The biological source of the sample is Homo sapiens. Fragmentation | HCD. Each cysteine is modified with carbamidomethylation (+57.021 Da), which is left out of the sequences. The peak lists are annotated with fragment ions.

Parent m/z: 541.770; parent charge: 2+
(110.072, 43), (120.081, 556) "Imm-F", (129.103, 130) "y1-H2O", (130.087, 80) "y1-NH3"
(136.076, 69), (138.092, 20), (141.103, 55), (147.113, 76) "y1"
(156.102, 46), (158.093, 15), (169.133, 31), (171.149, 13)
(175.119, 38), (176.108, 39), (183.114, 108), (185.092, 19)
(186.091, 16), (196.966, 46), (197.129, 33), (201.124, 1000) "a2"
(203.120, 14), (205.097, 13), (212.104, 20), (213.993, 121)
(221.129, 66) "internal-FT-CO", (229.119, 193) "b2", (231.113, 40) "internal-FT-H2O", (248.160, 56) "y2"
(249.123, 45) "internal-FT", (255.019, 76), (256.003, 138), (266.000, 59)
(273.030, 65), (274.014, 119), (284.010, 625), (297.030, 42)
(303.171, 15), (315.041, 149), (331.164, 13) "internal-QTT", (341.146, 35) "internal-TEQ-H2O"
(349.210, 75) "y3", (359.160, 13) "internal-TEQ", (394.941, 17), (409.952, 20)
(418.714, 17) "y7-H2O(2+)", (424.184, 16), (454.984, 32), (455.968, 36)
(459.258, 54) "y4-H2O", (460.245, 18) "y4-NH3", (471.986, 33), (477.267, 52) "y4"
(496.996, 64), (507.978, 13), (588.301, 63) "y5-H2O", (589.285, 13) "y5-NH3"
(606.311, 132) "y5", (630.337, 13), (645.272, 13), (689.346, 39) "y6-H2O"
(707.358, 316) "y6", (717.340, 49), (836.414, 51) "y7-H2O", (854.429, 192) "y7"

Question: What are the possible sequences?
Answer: DLFTEQTTK
Assignment confidence: 0.90
Competing matches: none

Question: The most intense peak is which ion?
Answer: Identity of m/z 201.124: a2 - the first 2 residues (DL), charge 1+, minus CO.

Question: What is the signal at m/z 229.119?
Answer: The peak at m/z 229.119 is the ion b2, which here means the first 2 residues (DL), charge 1+.

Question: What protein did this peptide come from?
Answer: Stromal membrane-associated protein 1 (SMAP1, Q8IYB5), residues 283 to 291.

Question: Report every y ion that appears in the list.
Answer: y1, y2, y3, y4, y5, y6 and y7.